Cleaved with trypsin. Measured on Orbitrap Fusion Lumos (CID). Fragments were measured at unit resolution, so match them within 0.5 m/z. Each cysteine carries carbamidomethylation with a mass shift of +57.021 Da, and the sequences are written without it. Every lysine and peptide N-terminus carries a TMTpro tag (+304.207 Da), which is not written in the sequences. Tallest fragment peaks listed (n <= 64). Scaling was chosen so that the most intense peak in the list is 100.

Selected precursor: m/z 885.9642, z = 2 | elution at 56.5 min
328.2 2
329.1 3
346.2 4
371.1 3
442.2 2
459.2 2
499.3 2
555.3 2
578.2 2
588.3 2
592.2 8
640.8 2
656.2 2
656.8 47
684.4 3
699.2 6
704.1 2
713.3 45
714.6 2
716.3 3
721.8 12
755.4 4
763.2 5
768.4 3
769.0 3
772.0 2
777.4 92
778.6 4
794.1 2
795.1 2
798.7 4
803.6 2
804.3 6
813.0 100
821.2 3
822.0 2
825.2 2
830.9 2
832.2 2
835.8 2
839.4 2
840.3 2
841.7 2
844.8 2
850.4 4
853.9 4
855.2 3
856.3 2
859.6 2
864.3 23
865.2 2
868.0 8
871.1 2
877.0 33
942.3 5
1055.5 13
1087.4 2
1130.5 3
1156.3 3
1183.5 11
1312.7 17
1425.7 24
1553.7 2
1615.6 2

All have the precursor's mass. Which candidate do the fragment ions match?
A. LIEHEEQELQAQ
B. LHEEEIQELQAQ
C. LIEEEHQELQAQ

Best fit: B

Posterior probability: 99%
Ions assigned:
- b11^2+, 813.0
- b10^2+, 777.4
- b8^2+, 656.8
- b9^2+, 713.3
- precursor-18^2+, 877.0
- b9, 1425.7
- b8, 1312.7
- b6, 1055.5
- b7, 1183.5
- y6-17, 699.2
- b5, 942.3
- y3, 346.2
- y3-17, 329.1
- y6, 716.3
- b3, 684.4
- y3-18, 328.2
- y4, 459.2
- b2, 555.3